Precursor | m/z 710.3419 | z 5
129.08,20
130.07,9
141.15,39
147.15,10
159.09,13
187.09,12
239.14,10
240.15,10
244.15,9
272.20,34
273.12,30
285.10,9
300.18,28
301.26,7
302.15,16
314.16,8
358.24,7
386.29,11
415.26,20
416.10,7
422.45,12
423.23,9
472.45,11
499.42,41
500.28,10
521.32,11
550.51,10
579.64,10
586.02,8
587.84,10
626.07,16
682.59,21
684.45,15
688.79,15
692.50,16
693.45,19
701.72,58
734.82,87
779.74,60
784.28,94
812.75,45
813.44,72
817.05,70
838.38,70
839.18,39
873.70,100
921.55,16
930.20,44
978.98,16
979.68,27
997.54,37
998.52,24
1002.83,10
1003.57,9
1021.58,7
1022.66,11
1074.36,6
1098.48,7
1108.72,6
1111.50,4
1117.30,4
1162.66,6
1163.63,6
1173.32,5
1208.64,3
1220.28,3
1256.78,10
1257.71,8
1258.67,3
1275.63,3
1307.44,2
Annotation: 521.32 (y5), 422.45 (y9++), 997.54 (y11 +PG), 499.42 (y11++), 1098.48 (y12 +T), 1173.32 (y26++), 1208.64 (y27++ +A), 300.18 (b2 +IW), 415.26 (b3 +D), 701.72 (b14++), 692.50 (b6-H2O), 272.20 (a2), 682.59 (y15++ or y22+++), 159.09 (imm W), 416.10 (b3 M+1), 998.52 (y11 M+1)
Leading candidate: IWDPTPSHTPAGAATPGR(cit)GDTPGHATPGHGGATSSAR - 45% / IWDPTPSHTPAGAATPGRGDTPGHATPGHGGATSSAR with an M+1 precursor - 40% / other - 15%
From protein: Splicing factor 3B subunit 1 (Sf3b1, Q99NB9)
Location: 253-289

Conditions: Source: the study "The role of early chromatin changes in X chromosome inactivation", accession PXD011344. Taxon: Mus musculus. Conditions of this sample: strain: TX1072 female embryonic stem cell line or derived clone; material: embryonic stem cell nuclear extract; extract: anti-FLAG immunoprecipitation, on-bead digest. Cleavage enzyme: trypsin. Mass spectrometer: Orbitrap Fusion. Fragmentation method: HCD. Fragment m/z values are accurate only to about 0.5.